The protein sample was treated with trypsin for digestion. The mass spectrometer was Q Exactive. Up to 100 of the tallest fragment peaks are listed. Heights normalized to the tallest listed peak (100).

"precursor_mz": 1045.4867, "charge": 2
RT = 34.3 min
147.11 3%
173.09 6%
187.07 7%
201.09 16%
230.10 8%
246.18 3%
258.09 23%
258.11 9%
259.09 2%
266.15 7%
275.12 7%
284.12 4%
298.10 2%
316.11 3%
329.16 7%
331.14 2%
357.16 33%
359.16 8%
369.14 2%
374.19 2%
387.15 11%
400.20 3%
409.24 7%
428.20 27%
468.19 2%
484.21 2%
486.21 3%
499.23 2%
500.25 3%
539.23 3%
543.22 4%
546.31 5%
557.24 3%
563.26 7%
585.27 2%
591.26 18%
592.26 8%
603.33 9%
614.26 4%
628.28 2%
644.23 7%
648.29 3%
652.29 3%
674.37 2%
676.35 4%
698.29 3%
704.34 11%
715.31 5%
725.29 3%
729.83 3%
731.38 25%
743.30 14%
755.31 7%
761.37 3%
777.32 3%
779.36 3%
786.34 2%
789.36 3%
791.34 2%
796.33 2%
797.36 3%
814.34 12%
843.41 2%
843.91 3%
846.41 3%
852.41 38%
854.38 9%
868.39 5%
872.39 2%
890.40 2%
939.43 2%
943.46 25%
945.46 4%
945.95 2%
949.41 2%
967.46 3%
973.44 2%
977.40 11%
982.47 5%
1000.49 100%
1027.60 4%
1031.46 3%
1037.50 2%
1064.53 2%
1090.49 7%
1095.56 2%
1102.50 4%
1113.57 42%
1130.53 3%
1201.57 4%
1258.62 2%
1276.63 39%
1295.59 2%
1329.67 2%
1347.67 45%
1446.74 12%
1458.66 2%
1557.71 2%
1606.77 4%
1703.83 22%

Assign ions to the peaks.
147.11 y1 +K | 246.18 y2 +V | 409.24 y3 +Y | 546.31 y4 +H | 603.33 y5 +G | 674.37 y6 +A | 731.38 y7 +G | 846.41 y8 +D | 943.46 y9 +P | 1000.49 y10 +G | 1113.57 y11 +I | 1276.63 y12 +Y | 1347.67 y13 +A | 1446.74 y14 +V | 1606.77 y15 +C[Carbamidomethyl] | 1703.83 y16 +P | 852.41 y16 2+ | 201.09 b2 +AE | 258.11 b3 +G | 387.15 b4 +E | 484.21 b5 +P | 644.23 b6 +C[Carbamidomethyl] | 743.30 b7 +V | 814.34 b8 +A | 977.40 b9 +Y | 1090.49 b10 +I | 982.47 y10-H2O | 1095.56 y11-H2O | 1258.62 y12-H2O | 1329.67 y13-H2O | 843.41 y16-H2O 2+ | 843.91 y16-NH3 2+ | 369.14 b4-H2O | 725.29 b7-H2O | 796.33 b8-H2O | 173.09 a2 | 359.16 a4 | 715.31 a7 | 786.34 a8 | 949.41 a9 | 187.07 int. EG | 230.10 int. PC[Carbamidomethyl]-CO | 258.09 int. PC[Carbamidomethyl] | 284.12 int. GEP | 298.10 int. EGE-H2O | 316.11 int. EGE | 331.14 int. C[Carbamidomethyl]VA | 357.16 int. PC[Carbamidomethyl]V | 400.20 int. HYV | 428.20 int. PC[Carbamidomethyl]VA | 591.26 int. PC[Carbamidomethyl]VAY | 704.34 int. PC[Carbamidomethyl]VAYI | 259.09 int. PC[Carbamidomethyl] M+1 | 592.26 int. PC[Carbamidomethyl]VAY M+1

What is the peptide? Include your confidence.
AEGEPC[Carbamidomethyl]VAYIGPDGAGHYVK (99%)

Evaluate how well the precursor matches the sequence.
+0.6 ppm, based on a calculated m/z of 1045.4860.

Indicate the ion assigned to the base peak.
The annotation at m/z 1000.49 is y10, which stands for the last 10 residues (GPDGAGHYVK), charge 1+.

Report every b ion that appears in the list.
b2, b3, b4, b5, b6, b7, b8, b9 and b10.